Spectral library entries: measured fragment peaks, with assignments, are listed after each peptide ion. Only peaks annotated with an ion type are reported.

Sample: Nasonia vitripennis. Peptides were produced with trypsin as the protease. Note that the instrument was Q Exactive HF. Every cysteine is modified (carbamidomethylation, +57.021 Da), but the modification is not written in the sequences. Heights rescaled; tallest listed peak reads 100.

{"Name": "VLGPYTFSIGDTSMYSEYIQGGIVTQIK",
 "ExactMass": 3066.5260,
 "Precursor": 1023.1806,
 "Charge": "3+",
 "ions": [[815.4954, 100, "y8"], [943.5567, 61, "y9"], [489.3013, 48, "y4"], [1056.6370, 46, "y10"], [926.5331, 37, "y9-NH3"], [588.3692, 30, "y5"], [758.4778, 28, "y7"], [1219.7075, 27, "y11"], [1320.6329, 22, "b13-H2O"], [260.1954, 20, "y2"], [1469.7009, 18, "b14"], [1435.7675, 17, "y13"], [978.5294, 16, "b9"], [778.4032, 13, "b7"], [380.1418, 13, "int YSE"], [1338.6490, 12, "b13"], [1348.7257, 12, "y12"], [1451.6752, 12, "b14-H2O"], [925.5380, 10, "y9-H2O"], [960.5045, 10, "b9-H2O"], [388.2536, 10, "y3"], [1598.8177, 8, "y14"], [1251.6162, 5, "b12"], [228.1346, 5, "int GGI"], [362.1330, 5, "int YSE-H2O"], [217.0816, 5, "int DT"]]}
Confidence: 0.99

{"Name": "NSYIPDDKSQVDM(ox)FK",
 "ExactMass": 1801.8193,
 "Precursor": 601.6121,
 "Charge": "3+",
 "ions": [[663.3040, 100, "y11++"], [136.0754, 88, "imm(Y)"], [365.1447, 59, "b3"], [631.3032, 38, "y11-CH4SO++"], [129.1020, 29, "y1-H2O"], [557.2618, 27, "y9++"], [202.0820, 26, "b2"], [870.3998, 26, "y7"], [174.0871, 22, "a2"], [347.1337, 19, "b3-H2O"], [456.2045, 14, "int PDDK"], [147.1125, 14, "y1"], [719.8471, 14, "y12++"], [328.1122, 13, "int PDD"], [1325.5939, 11, "y11"], [655.3085, 11, "y5"], [654.3029, 11, "y11-H2O++"], [556.2398, 10, "y4"], [223.1074, 10, "int SY-CO"], [441.2118, 10, "y3"], [806.4020, 10, "y7-CH4SO"], [348.1195, 9, "b3-NH3"], [294.1809, 9, "y2"], [251.1010, 8, "int SY"]]}
Confidence: 0.99

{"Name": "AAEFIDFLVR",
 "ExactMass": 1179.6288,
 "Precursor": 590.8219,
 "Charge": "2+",
 "ions": [[86.0969, 100, "imm(L/I)"], [120.0808, 50, "imm(F)"], [143.0814, 37, "b2"], [649.3672, 36, "y5"], [762.4503, 29, "y6"], [909.5149, 27, "y7"], [115.0869, 23, "a2"], [534.3405, 20, "y4"], [272.1236, 19, "b3"], [175.1184, 18, "y1"], [102.0553, 16, "imm(E)"], [173.0919, 10, "int AE-CO"], [1038.5586, 9, "y8"], [249.1225, 8, "int EF-CO"], [244.1289, 7, "a3"], [84.0447, 7, "imm(E-H2O)"], [277.1172, 7, "int EF"], [274.1864, 7, "y2"], [387.2701, 6, "y3"], [201.0865, 6, "int AE"]]}
Confidence: 0.99